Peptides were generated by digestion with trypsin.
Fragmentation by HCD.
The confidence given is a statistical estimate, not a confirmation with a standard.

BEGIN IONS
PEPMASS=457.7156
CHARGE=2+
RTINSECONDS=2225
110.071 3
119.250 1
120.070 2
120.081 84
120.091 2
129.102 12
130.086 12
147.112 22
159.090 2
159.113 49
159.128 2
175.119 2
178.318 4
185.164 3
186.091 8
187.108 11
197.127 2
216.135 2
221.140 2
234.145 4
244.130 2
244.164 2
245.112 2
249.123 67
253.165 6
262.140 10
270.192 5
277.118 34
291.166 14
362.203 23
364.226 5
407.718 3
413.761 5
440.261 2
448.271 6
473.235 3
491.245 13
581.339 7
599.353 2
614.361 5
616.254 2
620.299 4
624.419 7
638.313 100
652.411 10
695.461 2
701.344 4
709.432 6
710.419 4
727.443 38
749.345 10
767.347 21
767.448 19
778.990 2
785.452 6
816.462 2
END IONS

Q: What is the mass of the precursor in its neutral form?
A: From (m/z − 1.00728) × 2 we get 913.417 Da.

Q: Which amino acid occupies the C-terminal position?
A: Lysine (K)

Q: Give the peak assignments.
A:
y6	638.313
Imm-F	120.081
a2	249.123
b2	277.118
y4	362.203
y1	147.112
y3	291.166
y5	491.245
y1-H2O	129.102
y1-NH3	130.086
y7-H2O	749.345
y6-H2O	620.299
y2	234.145
y5-H2O	473.235
y2-H2O	216.135

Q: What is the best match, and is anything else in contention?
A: FEFEAGSK
ID confidence: 99%

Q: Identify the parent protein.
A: Elongation factor Ts, mitochondrial (FGENESH: predicted gene_17.84, A0A0K3CS77, Rhodotorula toruloides), residues 329 to 336 (not unique: other genes encoding it, 1).